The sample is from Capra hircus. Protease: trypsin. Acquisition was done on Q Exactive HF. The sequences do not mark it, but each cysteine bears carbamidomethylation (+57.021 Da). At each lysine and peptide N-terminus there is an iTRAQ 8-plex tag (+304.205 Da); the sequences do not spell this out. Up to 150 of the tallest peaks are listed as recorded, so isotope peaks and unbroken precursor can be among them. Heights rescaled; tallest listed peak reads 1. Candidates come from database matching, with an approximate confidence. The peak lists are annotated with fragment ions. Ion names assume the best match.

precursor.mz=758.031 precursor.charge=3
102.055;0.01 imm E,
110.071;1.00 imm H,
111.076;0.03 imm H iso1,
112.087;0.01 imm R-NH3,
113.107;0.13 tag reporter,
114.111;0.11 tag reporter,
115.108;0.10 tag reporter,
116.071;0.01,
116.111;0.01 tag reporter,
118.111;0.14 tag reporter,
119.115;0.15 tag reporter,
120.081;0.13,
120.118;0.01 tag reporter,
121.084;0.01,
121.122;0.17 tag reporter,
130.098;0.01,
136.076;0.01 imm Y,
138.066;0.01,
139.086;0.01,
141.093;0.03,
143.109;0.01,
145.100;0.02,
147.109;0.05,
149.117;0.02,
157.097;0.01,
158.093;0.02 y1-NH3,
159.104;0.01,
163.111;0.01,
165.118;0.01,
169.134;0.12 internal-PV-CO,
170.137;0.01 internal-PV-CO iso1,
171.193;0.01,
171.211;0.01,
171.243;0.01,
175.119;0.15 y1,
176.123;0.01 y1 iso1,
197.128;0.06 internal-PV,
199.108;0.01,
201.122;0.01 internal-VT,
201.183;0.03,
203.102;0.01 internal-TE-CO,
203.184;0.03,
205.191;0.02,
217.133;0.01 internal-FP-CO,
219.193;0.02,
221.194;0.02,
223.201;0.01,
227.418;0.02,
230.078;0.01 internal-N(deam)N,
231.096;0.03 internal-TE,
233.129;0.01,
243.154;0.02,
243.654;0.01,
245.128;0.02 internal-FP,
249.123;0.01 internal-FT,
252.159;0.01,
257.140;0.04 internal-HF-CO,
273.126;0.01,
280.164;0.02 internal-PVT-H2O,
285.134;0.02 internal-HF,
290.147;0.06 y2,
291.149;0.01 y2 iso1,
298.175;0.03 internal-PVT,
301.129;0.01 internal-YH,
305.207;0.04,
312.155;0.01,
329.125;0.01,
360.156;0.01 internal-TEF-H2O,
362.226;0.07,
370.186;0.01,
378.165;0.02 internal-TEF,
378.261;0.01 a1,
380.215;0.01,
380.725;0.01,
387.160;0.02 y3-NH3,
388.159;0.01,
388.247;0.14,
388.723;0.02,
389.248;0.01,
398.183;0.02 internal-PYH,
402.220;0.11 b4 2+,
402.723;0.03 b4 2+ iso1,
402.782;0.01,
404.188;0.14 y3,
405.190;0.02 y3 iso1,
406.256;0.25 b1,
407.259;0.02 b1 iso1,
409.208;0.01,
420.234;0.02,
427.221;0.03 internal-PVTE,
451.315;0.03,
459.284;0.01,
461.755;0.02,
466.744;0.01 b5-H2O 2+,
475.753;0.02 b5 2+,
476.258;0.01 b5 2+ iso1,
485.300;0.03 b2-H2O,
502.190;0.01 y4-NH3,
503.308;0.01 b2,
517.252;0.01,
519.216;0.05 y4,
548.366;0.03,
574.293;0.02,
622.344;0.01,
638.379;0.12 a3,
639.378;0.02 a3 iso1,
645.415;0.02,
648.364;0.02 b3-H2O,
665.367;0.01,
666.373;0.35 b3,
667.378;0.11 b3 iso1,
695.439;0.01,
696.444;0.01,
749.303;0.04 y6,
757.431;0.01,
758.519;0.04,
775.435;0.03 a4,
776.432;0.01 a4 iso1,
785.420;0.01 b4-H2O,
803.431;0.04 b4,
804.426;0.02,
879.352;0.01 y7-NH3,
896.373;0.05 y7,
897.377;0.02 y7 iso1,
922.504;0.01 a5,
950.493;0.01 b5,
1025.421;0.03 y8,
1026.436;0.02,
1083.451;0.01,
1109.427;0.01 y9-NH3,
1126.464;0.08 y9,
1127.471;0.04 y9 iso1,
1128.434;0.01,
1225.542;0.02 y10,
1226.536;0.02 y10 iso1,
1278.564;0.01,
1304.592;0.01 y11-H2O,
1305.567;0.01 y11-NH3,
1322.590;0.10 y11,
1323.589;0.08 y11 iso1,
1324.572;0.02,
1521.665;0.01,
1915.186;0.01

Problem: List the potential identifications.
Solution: TPYHFPVTEFTEN(deam)NDR
How sure: 0.98

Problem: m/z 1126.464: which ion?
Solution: For m/z 1126.464, the assignment is y9: the last 9 residues (TEFTENNDR), charge 1+.

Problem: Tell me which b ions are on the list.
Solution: b1, b2, b3, b4 and b5.

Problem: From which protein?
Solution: Clusterin (LOC102182127, A0A452E2Y0), residues 259 to 274; the same sequence is also encoded elsewhere (other genes: 1).

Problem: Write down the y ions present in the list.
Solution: y1, y2, y3, y4, y6, y7, y8, y9, y10 and y11.